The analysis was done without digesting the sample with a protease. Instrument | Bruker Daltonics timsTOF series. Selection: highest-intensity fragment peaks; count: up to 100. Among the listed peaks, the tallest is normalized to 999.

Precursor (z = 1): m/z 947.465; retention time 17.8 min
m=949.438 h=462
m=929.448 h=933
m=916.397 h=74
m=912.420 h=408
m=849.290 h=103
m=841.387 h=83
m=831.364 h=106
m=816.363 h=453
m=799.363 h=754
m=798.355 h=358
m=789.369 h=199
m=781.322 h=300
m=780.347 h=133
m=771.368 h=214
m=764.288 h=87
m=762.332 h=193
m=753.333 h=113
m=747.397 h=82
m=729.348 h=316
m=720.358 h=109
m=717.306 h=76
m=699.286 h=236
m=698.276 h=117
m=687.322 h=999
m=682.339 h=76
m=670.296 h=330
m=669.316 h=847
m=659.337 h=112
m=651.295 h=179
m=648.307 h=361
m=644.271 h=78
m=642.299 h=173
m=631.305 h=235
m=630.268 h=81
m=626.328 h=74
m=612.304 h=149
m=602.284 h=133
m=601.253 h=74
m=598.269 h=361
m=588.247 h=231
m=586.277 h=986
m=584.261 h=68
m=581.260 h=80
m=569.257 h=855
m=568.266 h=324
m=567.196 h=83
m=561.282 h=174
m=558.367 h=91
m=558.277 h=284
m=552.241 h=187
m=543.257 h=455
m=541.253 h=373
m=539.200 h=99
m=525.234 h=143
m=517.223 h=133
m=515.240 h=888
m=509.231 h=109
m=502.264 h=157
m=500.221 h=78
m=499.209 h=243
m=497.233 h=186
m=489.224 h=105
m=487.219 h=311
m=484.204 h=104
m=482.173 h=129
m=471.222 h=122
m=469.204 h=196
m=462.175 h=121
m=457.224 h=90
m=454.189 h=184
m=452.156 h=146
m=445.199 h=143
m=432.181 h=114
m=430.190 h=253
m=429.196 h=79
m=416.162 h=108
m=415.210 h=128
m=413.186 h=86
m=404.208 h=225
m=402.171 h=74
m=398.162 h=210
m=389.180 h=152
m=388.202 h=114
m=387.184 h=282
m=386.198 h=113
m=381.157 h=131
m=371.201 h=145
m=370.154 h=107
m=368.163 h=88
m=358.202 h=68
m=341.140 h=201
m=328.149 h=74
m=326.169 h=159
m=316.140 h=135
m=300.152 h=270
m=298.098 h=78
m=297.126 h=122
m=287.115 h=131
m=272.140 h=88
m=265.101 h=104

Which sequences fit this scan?
AEVSQATEL [very strong]

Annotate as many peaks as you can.
687.322: b7, 586.277: b6, 929.448: parent-18, 515.240: b5, 669.316: b7-18, 816.363: b8, 648.307: y6, 798.355: b8-18, 670.296: b7-17, 568.266: b6-18, 558.277: a6, 387.184: b4, 300.152: b3, 430.190: QATE internal, 497.233: b5-18, 561.282: y5, 415.210: y4-18, 386.198: VSQA internal, 659.337: a7

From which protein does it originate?
Leucine-rich repeat-containing protein 1 (LRRC1, Q9BTT6), residues 352 to 360.

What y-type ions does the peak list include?
y5 and y6.